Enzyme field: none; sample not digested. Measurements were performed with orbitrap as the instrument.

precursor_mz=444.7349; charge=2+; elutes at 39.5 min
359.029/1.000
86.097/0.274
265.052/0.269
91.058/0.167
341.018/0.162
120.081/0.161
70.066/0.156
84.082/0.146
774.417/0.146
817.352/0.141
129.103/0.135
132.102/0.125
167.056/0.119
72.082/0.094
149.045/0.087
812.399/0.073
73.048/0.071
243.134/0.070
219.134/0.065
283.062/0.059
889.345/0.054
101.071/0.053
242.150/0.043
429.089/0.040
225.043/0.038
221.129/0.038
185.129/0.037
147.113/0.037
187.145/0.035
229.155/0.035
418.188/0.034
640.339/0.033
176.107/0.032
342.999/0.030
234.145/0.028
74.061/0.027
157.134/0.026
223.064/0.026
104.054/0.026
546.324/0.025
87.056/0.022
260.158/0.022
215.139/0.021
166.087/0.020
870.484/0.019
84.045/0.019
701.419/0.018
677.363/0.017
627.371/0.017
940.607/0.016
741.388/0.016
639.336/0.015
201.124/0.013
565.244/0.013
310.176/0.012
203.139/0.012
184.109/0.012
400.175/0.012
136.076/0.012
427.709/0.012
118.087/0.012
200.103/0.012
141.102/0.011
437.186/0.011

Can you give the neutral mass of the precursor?
Subtract 1.00728 from the m/z and multiply the result by 2: 887.455 Da.

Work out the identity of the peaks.
y(1) +L (132.102), y(2) +S (219.134), y(6) (546.324), y(7) +M (677.363), y(8) +P (774.417), y(2)-H2O (201.124), a(1) (87.056), a(2) (184.109), imm(P) (70.066), imm(K-NH3) (84.082), imm(L/I) (86.097), imm(M) (104.054)

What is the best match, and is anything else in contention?
NPMKAGASL (almost certain, 99%)

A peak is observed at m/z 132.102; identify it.
The annotation at m/z 132.102 is y(1), which stands for the last residue (L), charge 1+.

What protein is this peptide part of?
Integrin alpha-5 (ITGA5, P08648), residues 735 to 743.

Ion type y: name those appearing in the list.
y1, y2, y6, y7 and y8.

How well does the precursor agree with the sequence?
The computed m/z is 444.7340; the error is therefore +2.0 ppm.